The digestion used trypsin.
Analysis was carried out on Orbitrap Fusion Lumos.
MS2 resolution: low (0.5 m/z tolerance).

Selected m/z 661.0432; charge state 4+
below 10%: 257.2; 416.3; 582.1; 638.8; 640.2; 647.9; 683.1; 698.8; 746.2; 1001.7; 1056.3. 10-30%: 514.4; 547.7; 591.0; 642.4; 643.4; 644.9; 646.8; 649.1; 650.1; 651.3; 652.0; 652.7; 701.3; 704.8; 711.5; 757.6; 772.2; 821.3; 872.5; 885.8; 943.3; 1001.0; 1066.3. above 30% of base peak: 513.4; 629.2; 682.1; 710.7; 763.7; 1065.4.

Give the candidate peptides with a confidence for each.
KQQHQQQQQEAYDEDDEPSGPR
Estimated confidence: 0.99
Runners-up: none in contention

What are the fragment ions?
710.7 b17^3, 513.4 y5, 682.1 b11^2, 763.7 b12^2, 629.2 b15^3, 885.8 b14^2, 821.3 b13^2, 943.3 b15^2, 642.4 y6, 591.0 b14^3, 872.5 y8, 757.6 y7, 514.4 y5+i, 416.3 y4, 1001.7 y9, 640.2 y11^2, 257.2 b2, 582.1 b9^2